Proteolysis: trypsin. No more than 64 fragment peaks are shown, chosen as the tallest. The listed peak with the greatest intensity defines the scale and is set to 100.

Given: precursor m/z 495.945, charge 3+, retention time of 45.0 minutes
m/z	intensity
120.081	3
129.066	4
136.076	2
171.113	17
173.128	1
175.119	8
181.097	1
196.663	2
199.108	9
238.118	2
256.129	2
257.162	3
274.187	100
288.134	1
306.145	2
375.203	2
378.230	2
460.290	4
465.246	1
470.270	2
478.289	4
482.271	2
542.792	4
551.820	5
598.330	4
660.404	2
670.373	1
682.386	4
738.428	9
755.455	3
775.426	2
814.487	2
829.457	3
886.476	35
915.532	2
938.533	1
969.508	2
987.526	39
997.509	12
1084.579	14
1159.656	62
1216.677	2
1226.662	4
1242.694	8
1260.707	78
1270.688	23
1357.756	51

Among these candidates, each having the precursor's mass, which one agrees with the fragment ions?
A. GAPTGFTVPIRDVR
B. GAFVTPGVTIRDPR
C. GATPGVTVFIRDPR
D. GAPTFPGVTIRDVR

A; GAPTGFTVPIRDVR. b and y ion matches: 10 for A, 4 for B, 5 for C and 7 for D.

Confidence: confident
Assigned peaks: y2 at 274.187 | y11 at 1260.707 | y10 at 1159.656 | y12 at 1357.756 | int. PT-CO at 171.113 | int. PT at 199.108 | y6-NH3 at 738.428 | y1 at 175.119 | y11-H2O at 1242.694 | y9^2 at 551.820 | y8^2 at 478.289 | b2 at 129.066 | y6 at 755.455 | imm. F at 120.081 | y2-NH3 at 257.162 | int. PIRD at 482.271 | int. PTG at 256.129 | y6^2 at 378.230 | int. PTG-H2O at 238.118 | int. TGF at 306.145 | int. PT-H2O at 181.097 | int. TGF-H2O at 288.134 | y8-NH3 at 938.533 | y12-H2O^2 at 670.373
Further peaks fit a co-eluting peptide: RLAEQLDSITLAR (3+, m/z 495.95): y4 at 460.290 | b4 at 470.270 | b5 at 598.330 | y6 at 660.404 | y7 at 775.426